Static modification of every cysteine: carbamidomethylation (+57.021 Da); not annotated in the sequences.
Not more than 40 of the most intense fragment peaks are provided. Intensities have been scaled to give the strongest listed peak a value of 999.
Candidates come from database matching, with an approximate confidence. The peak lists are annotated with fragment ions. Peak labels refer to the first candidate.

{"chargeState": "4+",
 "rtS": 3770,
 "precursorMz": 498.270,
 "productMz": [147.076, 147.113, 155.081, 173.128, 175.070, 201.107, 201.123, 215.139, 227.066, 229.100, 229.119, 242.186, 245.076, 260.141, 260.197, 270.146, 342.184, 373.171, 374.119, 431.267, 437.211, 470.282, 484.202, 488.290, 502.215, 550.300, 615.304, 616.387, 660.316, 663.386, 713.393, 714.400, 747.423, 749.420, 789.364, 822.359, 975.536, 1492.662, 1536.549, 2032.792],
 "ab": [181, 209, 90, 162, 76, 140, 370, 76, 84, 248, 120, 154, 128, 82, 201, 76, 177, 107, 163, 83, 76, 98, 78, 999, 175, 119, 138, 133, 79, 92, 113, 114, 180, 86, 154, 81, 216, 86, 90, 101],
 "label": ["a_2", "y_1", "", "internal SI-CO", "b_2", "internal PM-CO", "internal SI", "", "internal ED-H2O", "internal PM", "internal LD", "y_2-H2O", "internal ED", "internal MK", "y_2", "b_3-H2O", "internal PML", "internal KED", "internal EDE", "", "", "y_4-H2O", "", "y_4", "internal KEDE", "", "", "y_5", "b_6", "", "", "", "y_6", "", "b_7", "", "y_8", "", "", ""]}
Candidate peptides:
1. SSIKEDEILDIMKPMLK, probability 99%
Modified residues: none | Intensity explained: 77% | Bonds covered: 9 of 16 | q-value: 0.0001 | Source protein: Sulfite reductase [NADPH] subunit beta (MMYC01_205688, A0A175W523) | Location: 1468-1484 | Protein's organism: Madurella mycetomatis

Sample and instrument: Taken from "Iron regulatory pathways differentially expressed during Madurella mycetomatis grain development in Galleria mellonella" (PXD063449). Biological source: Madurella mycetomatis. Mycelia grown 7 days in iron-deplete medium, ground in liquid nitrogen, SDS lysis, FASP tryptic digest; 250 ng peptides on Dionex RSLCnano with Q Exactive, 2 h 13 min gradient, Top15 DDA; Proteome Discoverer search. Sample conditions: strain: MM55; material: mycelia; treatment: iron limitation; time: 7 days; medium: iron-deplete yeast nitrogen base with glucose and glutamine, pH 6.5; extract: SDS lysate, FASP tryptic digest. The sample was digested using trypsin. Acquisition details: instrument Q Exactive, fragmentation HCD.